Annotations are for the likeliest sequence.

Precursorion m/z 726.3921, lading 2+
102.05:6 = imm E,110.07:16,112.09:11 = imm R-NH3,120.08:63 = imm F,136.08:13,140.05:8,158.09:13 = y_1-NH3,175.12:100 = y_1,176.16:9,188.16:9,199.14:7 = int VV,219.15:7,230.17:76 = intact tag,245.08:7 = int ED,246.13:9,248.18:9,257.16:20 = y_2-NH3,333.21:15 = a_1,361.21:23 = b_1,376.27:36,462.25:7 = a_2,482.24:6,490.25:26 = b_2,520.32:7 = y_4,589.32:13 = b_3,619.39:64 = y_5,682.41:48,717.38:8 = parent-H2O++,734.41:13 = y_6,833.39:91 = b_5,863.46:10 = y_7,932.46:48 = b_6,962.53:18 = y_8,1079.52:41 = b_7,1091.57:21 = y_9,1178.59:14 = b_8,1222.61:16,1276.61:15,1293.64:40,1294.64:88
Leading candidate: [+229.1629]-MEVEDVFVVR 0.99
Molecular formula: C62[13C]4H107N14[15N]O19S; Calculated mass: 1450.7693 Da; Intensity explained: 69%; Neutral mass: 1450.770 Da

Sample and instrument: The sample was taken from Nematostella vectensis. Sample details: material: decellularized mesoglea (extracellular matrix). The protein sample was treated with trypsin for digestion. Source instrument: Q Exactive.